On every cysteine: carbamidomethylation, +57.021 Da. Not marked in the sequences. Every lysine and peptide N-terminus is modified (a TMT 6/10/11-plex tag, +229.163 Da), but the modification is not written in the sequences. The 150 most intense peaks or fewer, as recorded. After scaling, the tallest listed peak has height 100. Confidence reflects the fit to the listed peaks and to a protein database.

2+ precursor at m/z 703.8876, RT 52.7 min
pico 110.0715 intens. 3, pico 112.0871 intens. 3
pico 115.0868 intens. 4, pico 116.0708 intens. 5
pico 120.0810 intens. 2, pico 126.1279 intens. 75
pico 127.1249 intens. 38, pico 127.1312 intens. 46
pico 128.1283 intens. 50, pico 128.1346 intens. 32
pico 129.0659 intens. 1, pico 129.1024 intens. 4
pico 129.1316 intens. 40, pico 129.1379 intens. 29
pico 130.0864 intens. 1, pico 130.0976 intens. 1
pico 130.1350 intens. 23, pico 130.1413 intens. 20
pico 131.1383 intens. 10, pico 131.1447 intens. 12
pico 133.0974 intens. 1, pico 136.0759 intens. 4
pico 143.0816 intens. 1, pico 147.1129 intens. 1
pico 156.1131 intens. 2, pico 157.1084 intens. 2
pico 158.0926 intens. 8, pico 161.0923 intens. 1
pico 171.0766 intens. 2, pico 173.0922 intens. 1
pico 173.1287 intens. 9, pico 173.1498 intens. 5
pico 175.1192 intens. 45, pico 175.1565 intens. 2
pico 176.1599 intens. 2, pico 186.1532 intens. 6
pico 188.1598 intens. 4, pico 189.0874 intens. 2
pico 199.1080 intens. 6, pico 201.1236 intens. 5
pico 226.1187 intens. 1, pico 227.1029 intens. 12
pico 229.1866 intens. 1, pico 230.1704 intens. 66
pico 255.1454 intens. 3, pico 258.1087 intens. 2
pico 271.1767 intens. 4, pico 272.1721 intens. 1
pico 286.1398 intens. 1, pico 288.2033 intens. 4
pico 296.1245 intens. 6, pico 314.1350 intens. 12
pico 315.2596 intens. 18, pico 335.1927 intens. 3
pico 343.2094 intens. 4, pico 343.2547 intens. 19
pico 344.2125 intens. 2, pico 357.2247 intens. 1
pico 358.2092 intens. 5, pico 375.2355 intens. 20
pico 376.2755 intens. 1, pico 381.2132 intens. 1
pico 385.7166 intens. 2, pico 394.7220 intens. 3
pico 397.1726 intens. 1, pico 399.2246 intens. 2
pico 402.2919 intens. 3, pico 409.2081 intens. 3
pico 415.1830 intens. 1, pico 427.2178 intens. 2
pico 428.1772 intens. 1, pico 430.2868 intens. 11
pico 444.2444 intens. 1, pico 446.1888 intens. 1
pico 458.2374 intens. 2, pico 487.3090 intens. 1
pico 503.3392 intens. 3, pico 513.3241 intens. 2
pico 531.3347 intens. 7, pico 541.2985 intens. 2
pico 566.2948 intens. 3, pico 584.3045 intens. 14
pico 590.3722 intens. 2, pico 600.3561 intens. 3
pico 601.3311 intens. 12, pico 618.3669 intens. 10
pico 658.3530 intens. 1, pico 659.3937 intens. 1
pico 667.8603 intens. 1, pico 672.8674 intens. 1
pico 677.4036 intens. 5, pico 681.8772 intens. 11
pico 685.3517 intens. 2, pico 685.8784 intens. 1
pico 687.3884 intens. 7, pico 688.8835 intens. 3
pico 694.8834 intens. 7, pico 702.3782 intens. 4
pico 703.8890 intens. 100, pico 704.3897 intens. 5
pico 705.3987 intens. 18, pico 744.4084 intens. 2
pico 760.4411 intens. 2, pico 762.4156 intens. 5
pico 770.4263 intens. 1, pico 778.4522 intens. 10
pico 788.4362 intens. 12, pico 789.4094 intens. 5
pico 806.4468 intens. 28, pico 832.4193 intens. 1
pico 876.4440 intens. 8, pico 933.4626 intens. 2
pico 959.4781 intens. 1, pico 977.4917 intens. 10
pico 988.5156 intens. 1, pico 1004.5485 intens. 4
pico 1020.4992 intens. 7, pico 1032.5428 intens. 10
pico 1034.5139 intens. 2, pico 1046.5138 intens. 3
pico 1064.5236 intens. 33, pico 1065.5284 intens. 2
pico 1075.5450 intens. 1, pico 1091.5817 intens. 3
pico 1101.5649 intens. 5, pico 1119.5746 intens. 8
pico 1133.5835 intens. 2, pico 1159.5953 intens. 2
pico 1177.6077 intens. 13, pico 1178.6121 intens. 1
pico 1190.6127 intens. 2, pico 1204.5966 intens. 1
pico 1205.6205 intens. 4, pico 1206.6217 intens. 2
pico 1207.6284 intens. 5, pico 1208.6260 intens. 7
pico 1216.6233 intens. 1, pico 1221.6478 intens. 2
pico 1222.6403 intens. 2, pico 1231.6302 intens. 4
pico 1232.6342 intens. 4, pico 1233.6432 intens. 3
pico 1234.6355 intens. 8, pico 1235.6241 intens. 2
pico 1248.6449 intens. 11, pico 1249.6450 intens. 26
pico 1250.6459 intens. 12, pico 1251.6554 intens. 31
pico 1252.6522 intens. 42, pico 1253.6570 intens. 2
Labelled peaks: 112.0871: Imm-R-17; 126.1279: reporter; 127.1249: reporter; 127.1312: reporter; 128.1283: reporter; 128.1346: reporter; 129.1316: reporter; 129.1379: reporter; 130.1350: reporter; 130.1413: reporter; 131.1383: reporter; 131.1447: reporter; 157.1084: y1-18; 158.0926: y1-17; 161.0923: internal ST-28; 171.0766: internal ST-18; 173.1287: internal SI-28; 175.1192: y1; 189.0874: internal ST; 199.1080: internal TP; 201.1236: internal SI; 227.1029: internal PE; 230.1704: cleaved tag; 271.1767: y2-17; 286.1398: internal STP; 288.2033: y2; 296.1245: internal PES-18; 314.1350: internal PES; 315.2596: a1; 343.2547: b1; 357.2247: y3-18; 358.2092: y3-17; 375.2355: y3; 402.2919: a2; 415.1830: internal STPE; 427.2178: internal PESI; 430.2868: b2; 503.3392: a3; 513.3241: b3-18; 531.3347: b3; 584.3045: y5-17; 590.3722: a4; 600.3561: b4-18; 601.3311: y5; 618.3669: b4; 685.3517: y6-17; 687.3884: b5-18; 694.8834: precursor-18(2+); 703.8890: precursor(2+); 704.3897: precursor(2+) iso1; 778.4522: a6; 788.4362: b6-18; 789.4094: y7; 806.4468: b6; 876.4440: y8; 959.4781: y9-18; 977.4917: y9; 1004.5485: a8; 1032.5428: b8; 1046.5138: y10-18; 1064.5236: y10; 1065.5284: y10 iso1; 1091.5817: a9; 1101.5649: b9-18; 1119.5746: b9
Peptide: LSTSSTPESIR
Certainty: 99%
Not ruled out: none close
Mods: only the fixed ones
Chemical formula: C56[13C]4H104N15[15N]O22
Calculated mass: 1405.7616 Da
Explained intensity: 73%
Bond coverage: 8 of 10
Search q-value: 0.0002
Protein match: GM01918p (HP1b, Q95SE0)

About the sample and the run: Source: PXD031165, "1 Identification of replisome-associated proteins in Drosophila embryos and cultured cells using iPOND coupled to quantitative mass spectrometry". The analysed material came from Drosophila melanogaster. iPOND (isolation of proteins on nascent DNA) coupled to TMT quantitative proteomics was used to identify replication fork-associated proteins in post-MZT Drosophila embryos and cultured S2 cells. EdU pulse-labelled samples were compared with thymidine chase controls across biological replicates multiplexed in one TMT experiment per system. EdU pulse (about 10 min) or thymidine chase (30 min), formaldehyde fixation, click biotinylation, streptavidin capture; trypsin digestion, TMT10plex labelling, MudPIT LC-MS/MS on Exploris 480 (embryos) or Q Exactive HF (S2 cells), Proteome Discoverer search results. Sample conditions: extract: iPOND streptavidin pull-down of EdU-labelled nascent chromatin; multiplexed conditions: EdU pulse and thymidine chase replicates. The protease used was trypsin. Fragmentation method: HCD.